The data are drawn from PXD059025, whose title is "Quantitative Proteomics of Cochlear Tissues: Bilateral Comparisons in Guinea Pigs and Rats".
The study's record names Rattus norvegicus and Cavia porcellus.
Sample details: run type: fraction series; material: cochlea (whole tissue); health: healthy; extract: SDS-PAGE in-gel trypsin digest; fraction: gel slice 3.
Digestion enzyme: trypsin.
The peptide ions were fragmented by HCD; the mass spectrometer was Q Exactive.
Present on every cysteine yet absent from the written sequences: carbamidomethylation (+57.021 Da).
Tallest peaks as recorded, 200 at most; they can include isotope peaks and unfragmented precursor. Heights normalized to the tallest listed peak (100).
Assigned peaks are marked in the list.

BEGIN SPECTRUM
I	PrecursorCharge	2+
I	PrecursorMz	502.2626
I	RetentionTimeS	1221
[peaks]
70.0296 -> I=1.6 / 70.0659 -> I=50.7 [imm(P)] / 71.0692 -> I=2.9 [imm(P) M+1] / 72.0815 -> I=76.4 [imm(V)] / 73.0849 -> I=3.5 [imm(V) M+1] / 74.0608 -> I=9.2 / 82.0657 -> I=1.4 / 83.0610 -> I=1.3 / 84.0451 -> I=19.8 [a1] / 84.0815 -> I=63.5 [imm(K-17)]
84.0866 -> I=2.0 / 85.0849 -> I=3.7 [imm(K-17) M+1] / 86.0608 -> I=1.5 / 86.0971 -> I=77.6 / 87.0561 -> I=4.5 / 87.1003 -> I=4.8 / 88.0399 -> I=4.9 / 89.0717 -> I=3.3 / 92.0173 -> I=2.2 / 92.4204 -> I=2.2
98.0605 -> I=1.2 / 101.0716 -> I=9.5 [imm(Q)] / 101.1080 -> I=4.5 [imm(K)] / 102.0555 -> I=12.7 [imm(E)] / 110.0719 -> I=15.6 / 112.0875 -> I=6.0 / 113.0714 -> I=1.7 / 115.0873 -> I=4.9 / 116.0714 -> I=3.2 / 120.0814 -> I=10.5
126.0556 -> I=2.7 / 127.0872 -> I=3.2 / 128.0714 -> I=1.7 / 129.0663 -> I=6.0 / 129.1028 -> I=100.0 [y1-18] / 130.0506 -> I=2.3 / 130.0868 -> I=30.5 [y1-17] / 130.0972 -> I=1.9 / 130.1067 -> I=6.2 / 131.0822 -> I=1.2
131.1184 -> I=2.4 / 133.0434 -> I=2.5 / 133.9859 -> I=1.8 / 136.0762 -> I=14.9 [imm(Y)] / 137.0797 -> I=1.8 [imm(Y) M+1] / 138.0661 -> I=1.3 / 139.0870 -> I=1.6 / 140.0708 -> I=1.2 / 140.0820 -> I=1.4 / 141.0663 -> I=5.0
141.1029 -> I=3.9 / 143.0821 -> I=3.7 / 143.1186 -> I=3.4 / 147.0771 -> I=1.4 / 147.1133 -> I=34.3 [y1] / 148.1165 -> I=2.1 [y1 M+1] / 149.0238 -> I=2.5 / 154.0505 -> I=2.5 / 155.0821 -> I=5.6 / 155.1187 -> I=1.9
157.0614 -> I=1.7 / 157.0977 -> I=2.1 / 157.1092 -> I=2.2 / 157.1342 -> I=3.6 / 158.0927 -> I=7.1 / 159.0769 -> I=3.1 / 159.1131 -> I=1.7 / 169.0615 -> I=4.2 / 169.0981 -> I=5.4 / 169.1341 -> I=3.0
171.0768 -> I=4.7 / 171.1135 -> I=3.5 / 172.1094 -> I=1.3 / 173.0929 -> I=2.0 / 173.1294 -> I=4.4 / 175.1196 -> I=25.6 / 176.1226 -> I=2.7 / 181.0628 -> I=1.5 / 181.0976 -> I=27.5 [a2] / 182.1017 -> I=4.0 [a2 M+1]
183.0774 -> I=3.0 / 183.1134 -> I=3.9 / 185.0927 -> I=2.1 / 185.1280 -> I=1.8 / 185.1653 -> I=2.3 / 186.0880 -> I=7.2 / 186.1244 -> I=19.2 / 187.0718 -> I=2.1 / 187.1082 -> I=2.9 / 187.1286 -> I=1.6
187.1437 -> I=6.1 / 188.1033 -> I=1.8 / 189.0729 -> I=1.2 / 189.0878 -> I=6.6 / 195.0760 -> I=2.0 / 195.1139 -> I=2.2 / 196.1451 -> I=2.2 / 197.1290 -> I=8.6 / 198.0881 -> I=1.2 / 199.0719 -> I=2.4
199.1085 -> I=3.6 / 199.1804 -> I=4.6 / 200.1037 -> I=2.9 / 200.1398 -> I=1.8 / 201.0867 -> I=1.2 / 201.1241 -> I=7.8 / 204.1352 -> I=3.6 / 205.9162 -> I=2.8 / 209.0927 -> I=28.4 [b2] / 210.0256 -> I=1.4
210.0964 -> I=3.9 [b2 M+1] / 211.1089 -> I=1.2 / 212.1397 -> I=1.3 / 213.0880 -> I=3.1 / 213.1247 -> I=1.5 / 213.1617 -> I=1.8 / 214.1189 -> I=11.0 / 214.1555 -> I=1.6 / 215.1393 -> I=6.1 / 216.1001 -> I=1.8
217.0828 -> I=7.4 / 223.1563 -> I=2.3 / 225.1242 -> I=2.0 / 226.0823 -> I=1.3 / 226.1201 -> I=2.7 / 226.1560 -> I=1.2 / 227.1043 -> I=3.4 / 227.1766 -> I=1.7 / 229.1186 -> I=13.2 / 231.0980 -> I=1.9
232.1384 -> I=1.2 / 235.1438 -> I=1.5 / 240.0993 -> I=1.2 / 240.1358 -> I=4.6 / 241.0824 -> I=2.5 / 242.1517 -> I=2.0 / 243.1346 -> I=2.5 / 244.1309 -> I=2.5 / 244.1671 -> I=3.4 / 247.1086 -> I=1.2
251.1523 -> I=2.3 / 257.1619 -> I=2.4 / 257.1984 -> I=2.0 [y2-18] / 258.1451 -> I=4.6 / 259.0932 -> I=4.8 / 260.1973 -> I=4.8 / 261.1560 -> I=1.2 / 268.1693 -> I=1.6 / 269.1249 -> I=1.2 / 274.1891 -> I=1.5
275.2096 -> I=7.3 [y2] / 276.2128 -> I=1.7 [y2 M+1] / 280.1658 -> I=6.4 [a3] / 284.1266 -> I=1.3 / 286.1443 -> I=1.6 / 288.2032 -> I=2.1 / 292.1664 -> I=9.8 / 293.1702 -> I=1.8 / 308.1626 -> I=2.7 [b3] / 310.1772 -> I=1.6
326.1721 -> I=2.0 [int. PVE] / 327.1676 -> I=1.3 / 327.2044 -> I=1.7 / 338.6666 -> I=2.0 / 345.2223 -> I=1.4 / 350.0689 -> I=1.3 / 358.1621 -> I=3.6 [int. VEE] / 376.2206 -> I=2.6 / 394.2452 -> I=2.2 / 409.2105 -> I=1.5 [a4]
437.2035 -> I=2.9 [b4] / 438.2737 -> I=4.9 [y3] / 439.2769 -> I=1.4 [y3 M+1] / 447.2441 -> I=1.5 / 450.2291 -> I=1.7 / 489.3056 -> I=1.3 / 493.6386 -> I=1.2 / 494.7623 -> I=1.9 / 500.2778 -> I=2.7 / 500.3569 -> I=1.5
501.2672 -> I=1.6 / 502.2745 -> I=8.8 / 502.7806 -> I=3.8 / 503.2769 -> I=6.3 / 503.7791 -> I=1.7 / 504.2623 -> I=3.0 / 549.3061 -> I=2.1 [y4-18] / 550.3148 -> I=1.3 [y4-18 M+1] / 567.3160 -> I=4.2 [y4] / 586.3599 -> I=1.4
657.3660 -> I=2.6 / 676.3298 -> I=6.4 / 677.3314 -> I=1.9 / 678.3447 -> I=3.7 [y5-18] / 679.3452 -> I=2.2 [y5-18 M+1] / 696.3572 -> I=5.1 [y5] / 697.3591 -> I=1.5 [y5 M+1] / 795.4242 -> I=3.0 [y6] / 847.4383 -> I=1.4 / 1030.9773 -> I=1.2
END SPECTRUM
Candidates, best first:
  (pyro)-QPVEEYKK | 0.99
Modifications: cyclisation to pyroglutamate on the N-terminus
Theoretical neutral mass: 1002.5022 Da
Error: +8.4 ppm
Matched intensity: 47%
Bonds covered: 6 of 7
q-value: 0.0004
Taxon: Cavia porcellus
Observed mass: 1002.511 Da
Order taken from the database: Q1-P2